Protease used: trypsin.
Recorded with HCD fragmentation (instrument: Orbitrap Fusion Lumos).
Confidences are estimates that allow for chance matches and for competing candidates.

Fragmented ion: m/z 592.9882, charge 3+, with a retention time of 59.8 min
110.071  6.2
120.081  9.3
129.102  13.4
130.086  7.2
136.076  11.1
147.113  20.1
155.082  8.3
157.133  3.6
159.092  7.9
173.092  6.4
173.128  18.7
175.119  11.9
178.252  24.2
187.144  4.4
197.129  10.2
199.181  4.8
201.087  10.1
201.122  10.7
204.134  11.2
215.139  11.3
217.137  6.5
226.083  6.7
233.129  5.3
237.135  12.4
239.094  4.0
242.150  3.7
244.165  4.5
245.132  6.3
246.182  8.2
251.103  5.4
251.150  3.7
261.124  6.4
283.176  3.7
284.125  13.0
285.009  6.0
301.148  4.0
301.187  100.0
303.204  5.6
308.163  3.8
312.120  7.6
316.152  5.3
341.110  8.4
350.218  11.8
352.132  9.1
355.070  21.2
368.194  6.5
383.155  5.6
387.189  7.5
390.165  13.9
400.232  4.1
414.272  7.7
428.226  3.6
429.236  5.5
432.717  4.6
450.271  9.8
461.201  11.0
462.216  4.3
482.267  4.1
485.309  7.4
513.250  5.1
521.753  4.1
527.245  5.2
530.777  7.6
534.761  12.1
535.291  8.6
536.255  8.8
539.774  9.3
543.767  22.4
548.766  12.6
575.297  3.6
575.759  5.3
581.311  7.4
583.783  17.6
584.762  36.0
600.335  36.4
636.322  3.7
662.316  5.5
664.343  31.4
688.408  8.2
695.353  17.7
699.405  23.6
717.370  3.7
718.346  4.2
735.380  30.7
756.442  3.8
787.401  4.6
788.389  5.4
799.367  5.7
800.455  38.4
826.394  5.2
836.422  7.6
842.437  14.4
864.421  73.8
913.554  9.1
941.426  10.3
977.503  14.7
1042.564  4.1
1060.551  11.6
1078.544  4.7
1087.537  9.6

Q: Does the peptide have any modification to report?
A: No, nothing to report.

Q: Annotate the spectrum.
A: 110.07 [imm(H)] | 129.10 [y1-H2O] | 130.09 [y1-NH3] | 147.11 [y1] | 155.08 [int(PG)] | 173.09 [int(EA-CO)] | 173.13 [int(TV-CO)] | 187.14 [int(IT-CO)] | 197.13 [int(IT-H2O)] | 201.09 [int(EA)] | 201.12 [int(TV)] | 204.13 [y2] | 215.14 [int(IT)] | 237.14 [b2] | 251.15 [int(HL)] | 283.18 [y3-H2O] | 301.19 [y3] | 316.15 [int(TVD)] | 350.22 [b3] | 368.19 [b7++] | 387.19 [int(TVDA)] | 414.27 [y4] | 429.24 [int(ITVD)] | 432.72 [b8++] | 485.31 [y5] | 530.78 [b10-H2O++] | 535.29 [b5] | 539.77 [b10++] | 600.34 [y6] | 664.34 [b6] | 699.41 [y7] | 717.37 [b7-H2O] | 718.35 [b7-NH3] | 735.38 [b7] | 787.40 [b15++] | 800.46 [y8] | 836.42 [a8] | 864.42 [b8] | 977.50 [b9] | 1042.56 [y10] | 1060.55 [b10-H2O] | 1078.54 [b10]

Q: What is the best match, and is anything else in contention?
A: VHLGQEAEITVDALPGK - 0.99
Further peaks fit a co-eluting peptide: ENDMNMFGVK [z=2] - 246.18 [y2] | 303.20 [y3] | 450.27 [y4] | 581.31 [y5] | 695.35 [y6] | 826.39 [y7] | 941.43 [y8]